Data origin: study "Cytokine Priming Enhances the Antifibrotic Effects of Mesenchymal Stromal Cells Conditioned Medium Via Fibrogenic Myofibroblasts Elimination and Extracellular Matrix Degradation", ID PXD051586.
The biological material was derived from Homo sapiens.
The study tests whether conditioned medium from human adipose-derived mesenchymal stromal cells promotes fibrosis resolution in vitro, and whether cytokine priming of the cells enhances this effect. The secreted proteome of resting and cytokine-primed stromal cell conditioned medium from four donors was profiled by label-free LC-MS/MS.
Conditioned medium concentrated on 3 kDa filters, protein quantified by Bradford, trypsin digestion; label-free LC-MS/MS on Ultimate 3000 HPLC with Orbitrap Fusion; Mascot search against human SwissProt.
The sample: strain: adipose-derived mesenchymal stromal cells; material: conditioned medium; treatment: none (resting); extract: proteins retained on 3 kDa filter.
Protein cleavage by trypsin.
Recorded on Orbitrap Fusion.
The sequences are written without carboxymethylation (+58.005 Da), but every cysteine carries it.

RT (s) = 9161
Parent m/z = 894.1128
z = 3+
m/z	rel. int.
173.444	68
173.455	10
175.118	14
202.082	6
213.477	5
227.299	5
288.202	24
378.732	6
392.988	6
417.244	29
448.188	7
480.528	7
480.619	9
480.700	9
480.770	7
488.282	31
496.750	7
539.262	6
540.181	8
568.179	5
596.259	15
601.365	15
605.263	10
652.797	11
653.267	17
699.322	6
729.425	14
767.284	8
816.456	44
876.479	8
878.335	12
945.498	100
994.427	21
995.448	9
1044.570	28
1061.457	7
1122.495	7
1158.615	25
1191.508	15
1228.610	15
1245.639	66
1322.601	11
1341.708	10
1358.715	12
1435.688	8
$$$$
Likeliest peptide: YSCQLNQVQSLISNVESQLAEIR (99%)
Mods: only the fixed ones
Error: -0.3 ppm
Cleavages seen: 16 of 22
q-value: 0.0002
Neutral mass: 2679.317 Da
Order not shown by the fragments: Y1-Q4, N6-V8, S10-L11
Peak assignments: y8+ at 945.498, y11+ at 1245.639, y7+ at 816.456, y4+ at 488.282, y3+ at 417.244, y9+ at 1044.570, y10+ at 1158.615, y2+ at 288.202, b8+ at 994.427, b5+ at 653.267, b10-H2O+ at 1191.508, y11-NH3+ at 1228.610, y5+ at 601.365, y6+ at 729.425, y1+ at 175.118, y12+ at 1358.715, b7-NH3+ at 878.335, b11+ at 1322.601, y12-NH3+ at 1341.708, b12+ at 1435.688, b4+ at 540.181, b9+ at 1122.495, int SN at 202.082